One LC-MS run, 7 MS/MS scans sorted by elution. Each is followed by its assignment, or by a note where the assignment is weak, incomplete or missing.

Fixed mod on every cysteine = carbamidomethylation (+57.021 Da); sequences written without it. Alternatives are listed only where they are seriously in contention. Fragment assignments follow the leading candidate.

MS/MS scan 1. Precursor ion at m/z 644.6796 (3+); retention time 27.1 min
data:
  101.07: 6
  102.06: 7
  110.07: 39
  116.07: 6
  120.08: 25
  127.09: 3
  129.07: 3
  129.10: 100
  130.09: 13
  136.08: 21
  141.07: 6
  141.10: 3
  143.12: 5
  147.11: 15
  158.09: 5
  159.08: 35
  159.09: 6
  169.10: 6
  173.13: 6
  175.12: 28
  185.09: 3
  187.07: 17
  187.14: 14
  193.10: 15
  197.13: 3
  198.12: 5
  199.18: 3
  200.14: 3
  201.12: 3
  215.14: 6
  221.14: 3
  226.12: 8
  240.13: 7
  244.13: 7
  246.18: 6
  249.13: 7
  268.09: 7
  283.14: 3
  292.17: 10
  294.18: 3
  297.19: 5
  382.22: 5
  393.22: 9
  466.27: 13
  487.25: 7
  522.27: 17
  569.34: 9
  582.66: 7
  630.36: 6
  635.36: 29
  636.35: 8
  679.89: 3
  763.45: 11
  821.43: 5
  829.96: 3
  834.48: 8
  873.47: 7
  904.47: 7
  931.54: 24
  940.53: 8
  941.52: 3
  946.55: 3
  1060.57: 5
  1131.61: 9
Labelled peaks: y_1 175.12, y_3 393.22, y_4 522.27, y_5 635.36, y_6 763.45, y_6++ 382.22, y_7 834.48, y_8 931.54, y_8++ 466.27, y_9 1060.57, y_10 1131.61, y_11++ 630.36, y_12++ 679.89, y_15++ 829.96, y_16++ 873.47, y_16+++ 582.66, b_2 187.07, y_1-NH3 158.09, a_2 159.08, internal PAK 297.19, Imm-E 102.06, Imm-F 120.08
First choice: DASGN[Deamidated]KVKAEPAKIEAFR, 0.99
Error: +3.0 ppm | Order not shown by the fragments: D1-A2, G4-K6, A16-F17

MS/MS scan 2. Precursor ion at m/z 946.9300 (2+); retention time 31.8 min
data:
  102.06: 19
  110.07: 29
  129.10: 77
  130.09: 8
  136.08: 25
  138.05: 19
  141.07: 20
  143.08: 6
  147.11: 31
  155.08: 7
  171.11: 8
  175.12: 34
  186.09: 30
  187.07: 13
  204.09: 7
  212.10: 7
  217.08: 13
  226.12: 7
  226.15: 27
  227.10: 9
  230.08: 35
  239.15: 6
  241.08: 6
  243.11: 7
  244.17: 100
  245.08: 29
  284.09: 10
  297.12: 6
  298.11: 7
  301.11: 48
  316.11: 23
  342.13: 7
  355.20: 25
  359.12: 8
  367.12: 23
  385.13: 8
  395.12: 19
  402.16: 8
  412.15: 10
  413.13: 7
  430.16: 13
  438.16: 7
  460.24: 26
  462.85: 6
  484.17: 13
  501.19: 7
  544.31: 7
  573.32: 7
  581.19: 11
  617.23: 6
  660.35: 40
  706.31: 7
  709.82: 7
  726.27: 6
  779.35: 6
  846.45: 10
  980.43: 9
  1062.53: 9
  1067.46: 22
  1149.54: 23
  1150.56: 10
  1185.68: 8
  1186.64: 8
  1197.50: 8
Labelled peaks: y_1 147.11, y_2 244.17, y_4 460.24, y_5 573.32, y_6 660.35, y_8 846.45, y_10 1062.53, b_2 186.09, b_3 301.11, b_4 430.16, b_5 501.19, y_1-H2O 129.10, y_1-NH3 130.09, y_2-H2O 226.15, y_3-H2O 355.20, b_3-NH3 284.09, b_4-H2O 412.15, b_4-NH3 413.13, b_5-NH3 484.17, b_7-NH3 726.27, internal DEA 316.11, internal NDE 359.12, Imm-E 102.06
First choice: ANDEANQSDTSVSLSEPK with an M+1 precursor, 0.90
Order not shown by the fragments: A1-N2, N6-S8, D9-T10, S11-V12, S15-E16

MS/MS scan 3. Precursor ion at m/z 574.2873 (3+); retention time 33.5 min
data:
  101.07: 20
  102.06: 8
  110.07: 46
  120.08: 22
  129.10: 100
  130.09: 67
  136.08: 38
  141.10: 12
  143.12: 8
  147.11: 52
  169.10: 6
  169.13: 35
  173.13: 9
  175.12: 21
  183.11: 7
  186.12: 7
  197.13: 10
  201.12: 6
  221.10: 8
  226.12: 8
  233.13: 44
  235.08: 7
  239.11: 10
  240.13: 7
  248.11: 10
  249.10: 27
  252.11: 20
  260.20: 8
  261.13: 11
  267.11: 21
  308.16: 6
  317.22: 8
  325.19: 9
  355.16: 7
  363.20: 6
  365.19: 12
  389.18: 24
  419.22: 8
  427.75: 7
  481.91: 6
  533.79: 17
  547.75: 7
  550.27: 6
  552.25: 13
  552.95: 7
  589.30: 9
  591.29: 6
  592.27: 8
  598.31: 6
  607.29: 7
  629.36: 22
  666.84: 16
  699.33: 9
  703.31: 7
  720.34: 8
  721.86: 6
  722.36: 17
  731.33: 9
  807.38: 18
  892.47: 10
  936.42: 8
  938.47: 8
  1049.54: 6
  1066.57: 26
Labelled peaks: y_1 147.11, y_2 260.20, y_3 317.22, y_7++ 427.75, y_9 1066.57, y_9++ 533.79, y_10++ 598.31, y_11++ 666.84, b_2 261.13, b_3 389.18, b_9++ 547.75, b_12++ 731.33, y_1-H2O 129.10, y_1-NH3 130.09, y_9-NH3 1049.54, y_10-H2O++ 589.30, y_12-H2O++ 721.86, y_12-NH3++ 722.36, b_2-CH4SO 197.13, b_3-CH4SO 325.19, a_2 233.13, prec-CH4SO+++ 552.95, internal HE-CO 239.11, internal HE-H2O 249.10, internal HE 267.11, Imm-Q 101.07, Imm-E 102.06, Imm-H 110.07, Imm-F 120.08, Imm-Y 136.08
First choice: M[Oxidation]LQHEPDRAFYGLK, 0.99
Error: -0.1 ppm | Order not shown by the fragments: M1-L2, P6-D7, R8-A9, F10-Y11

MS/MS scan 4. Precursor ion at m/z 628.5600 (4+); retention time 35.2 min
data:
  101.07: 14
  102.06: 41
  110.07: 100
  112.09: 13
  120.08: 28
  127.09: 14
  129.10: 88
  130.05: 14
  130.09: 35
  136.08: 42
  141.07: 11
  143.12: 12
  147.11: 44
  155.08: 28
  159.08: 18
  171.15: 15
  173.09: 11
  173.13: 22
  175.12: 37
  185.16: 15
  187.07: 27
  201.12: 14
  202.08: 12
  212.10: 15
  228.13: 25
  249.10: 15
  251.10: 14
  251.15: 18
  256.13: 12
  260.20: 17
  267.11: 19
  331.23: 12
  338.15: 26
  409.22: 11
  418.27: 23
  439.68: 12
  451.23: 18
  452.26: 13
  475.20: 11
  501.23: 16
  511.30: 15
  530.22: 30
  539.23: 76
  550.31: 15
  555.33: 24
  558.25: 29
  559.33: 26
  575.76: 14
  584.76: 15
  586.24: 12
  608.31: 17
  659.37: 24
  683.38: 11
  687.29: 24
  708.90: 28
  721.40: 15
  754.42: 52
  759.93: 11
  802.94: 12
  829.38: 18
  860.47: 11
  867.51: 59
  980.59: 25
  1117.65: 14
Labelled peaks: y_1 147.11, y_2 260.20, y_3 331.23, y_4 418.27, y_5 555.33, y_6 683.38, y_7 754.42, y_8 867.51, y_9 980.59, y_10 1117.65, y_10++ 559.33, y_12++ 659.37, y_13++ 708.90, y_15++ 802.94, y_1-H2O 129.10, y_1-NH3 130.09, y_4-NH3++ 201.12, internal GSG 202.08, internal AEH 338.15, internal HSAI 409.22, internal AEHL 451.23, Imm-Q 101.07, Imm-E 102.06, Imm-H 110.07
First choice: [Acetyl]-M[Oxidation]TATGSGENSTVAEHLIAQHSAIK, 0.99
Error: +1.5 ppm | Order not shown by the fragments: M1-N9, S10-T11, A13-E14

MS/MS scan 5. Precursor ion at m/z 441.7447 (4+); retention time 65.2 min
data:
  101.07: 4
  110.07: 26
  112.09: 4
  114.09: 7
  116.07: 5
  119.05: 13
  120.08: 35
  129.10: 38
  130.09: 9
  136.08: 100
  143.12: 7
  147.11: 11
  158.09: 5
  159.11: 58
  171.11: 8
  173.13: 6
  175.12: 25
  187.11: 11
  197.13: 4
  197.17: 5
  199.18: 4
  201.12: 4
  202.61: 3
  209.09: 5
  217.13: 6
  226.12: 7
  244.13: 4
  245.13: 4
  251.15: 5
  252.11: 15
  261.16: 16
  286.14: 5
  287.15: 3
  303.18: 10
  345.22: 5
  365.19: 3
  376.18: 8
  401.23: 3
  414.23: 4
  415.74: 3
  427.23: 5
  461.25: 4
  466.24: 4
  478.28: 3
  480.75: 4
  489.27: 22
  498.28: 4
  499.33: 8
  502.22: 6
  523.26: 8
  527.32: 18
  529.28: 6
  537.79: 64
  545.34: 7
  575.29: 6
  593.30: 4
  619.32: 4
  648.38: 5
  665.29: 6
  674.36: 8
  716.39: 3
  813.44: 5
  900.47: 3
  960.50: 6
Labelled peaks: y_1 175.12, y_2 303.18, y_4 461.25, y_5 575.29, y_6 674.36, y_7++ 415.74, y_8++ 489.27, y_9++ 537.79, y_10++ 619.32, b_4 414.23, b_5 527.32, y_1-NH3 158.09, y_7-NH3 813.44, y_8-NH3 960.50, y_8-NH3++ 480.75, y_9-NH3++ 529.28, a_5 499.33, internal GL-CO 143.12, internal GL 171.11, internal PF-CO 217.13, internal PF 245.13, internal LN[Deamidated]G 286.14, internal PFR 401.23, Imm-Q 101.07, Imm-R-NH3 112.09, Imm-F 120.08, Imm-Y 136.08
First choice: KLN[Deamidated]GLYPFRVNSAQR, 0.98
Error: +1.0 ppm | Order not shown by the fragments: K1-G4, S12-A13

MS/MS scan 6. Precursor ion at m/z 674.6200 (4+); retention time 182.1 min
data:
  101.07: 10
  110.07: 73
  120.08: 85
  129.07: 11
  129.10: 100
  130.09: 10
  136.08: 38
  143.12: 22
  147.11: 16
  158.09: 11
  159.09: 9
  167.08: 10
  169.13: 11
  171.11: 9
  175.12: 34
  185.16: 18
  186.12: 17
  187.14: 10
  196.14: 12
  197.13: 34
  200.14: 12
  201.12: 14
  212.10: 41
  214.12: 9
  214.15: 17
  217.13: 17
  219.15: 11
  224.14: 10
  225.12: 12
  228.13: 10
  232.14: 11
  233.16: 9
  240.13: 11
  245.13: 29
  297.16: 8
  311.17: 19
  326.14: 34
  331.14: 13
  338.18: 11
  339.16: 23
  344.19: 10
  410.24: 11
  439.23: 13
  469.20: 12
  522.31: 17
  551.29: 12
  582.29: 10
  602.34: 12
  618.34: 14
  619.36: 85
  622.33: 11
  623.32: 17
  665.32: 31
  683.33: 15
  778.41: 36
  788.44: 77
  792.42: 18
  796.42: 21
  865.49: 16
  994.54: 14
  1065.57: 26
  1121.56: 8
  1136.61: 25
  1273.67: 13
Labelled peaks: y_1 175.12, y_4 522.31, y_5 619.36, y_7 865.49, y_8 994.54, y_9 1065.57, y_10 1136.61, y_11 1273.67, y_14++ 792.42, y_1-NH3 158.09, y_5-NH3 602.34, internal VPN 311.17, internal PFV 344.19, internal VPNV 410.24, Imm-H 110.07, Imm-F 120.08
First choice: KLN[Deamidated]VNAKPFVPNVHAAEFVPSFLR, 0.45 or KLNVN[Deamidated]AKPFVPNVHAAEFVPSFLR, 0.40 or KLNVNAKPFVPNVHAAEFVPSFLR with an M+1 precursor, 0.05

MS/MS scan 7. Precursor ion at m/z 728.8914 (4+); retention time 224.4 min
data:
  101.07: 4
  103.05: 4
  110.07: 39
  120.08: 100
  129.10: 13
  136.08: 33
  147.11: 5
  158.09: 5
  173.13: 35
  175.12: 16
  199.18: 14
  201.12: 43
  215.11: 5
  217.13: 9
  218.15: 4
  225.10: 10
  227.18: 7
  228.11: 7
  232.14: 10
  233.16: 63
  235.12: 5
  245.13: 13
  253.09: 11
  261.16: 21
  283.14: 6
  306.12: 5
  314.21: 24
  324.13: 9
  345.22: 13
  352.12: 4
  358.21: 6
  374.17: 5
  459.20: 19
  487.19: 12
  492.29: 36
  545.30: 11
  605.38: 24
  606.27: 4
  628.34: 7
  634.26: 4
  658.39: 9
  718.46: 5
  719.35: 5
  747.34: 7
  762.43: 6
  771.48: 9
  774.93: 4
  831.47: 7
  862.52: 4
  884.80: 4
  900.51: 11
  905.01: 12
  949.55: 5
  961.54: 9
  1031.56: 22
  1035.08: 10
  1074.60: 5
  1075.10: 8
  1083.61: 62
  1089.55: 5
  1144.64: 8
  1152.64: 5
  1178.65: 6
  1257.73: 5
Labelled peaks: y_1 175.12, y_2 232.14, y_3 345.22, y_4 492.29, y_5 605.38, y_6 718.46, y_8 862.52, y_9 949.55, y_11 1178.65, y_14++ 774.93, y_15++ 831.47, y_16++ 905.01, y_17++ 961.54, y_18++ 1035.08, y_19++ 1083.61, y_23+++ 884.80, b_2 261.16, b_6 747.34, b_6++ 374.17, y_1-NH3 158.09, y_2-NH3 215.11, y_19-H2O++ 1074.60, y_19-NH3++ 1075.10, a_2 233.16, a_6 719.35, internal SL-CO 173.13, internal LL-CO 199.18, internal SL 201.12, internal PF-CO 217.13, internal DH-CO 225.10, internal LL 227.18, internal HP 235.12, internal PF 245.13, internal DH 253.09, internal SLL 314.21, internal ADH 324.13, internal PFI 358.21, internal YADH 487.19, Imm-Q 101.07, Imm-H 110.07, Imm-F 120.08, Imm-Y 136.08
First choice: LFYADHPFIFLVRDTQSGSLLFIGR, 0.99
Error: -0.7 ppm | Order not shown by the fragments: L1-F2, Y3-H6, V12-D14, T15-Q16, G18-S19

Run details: The sample analysed here came from Homo sapiens. Recorded for this sample: material: primary fibroblasts; treatment: interleukin 1-beta; extract: cytoplasmic fraction; method: Q Exactive, data-dependent, label-free. For digestion, trypsin was used. Method used for fragmentation: HCD.